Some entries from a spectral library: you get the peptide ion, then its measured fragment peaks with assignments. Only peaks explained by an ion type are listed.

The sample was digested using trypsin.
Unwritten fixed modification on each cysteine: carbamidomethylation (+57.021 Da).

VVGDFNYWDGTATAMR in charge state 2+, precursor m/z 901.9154
120.081, 326 F immonium; 136.075, 191 Y immonium; 159.091, 74 W immonium; 171.149, 615 a2;
175.118, 314 y1; 199.143, 345 b2; 250.118, 54 internal-NY-CO; 256.164, 79 b3;
262.117, 163 internal-FN; 272.124, 115 internal-VGD; 278.113, 68 internal-NY; 306.158, 73 y2;
320.124, 57 internal-GDF; 371.191, 105 b4; 377.144, 46 internal-DFN; 377.194, 90 y3;
419.190, 96 internal-VGDF; 425.180, 43 internal-FNY; 434.164, 71 internal-GDFN; 478.243, 92 y4;
549.279, 159 y5; 615.275, 95 b6-NH3; 650.328, 94 y6; 689.339, 38 y7-H2O;
707.348, 874 y7; 778.343, 38 b7-NH3; 793.835, 38 y14-H2O^2; 804.359, 59 y8-H2O;
822.375, 800 y8; 990.441, 43 y9-H2O; 991.436, 45 y9-H2O+i; 1008.453, 999 y9;
1171.516, 402 y10; 1268.536, 54 y11-NH3; 1285.558, 323 y11; 1432.627, 139 y12;
1604.673, 191 y14
Confidence: firm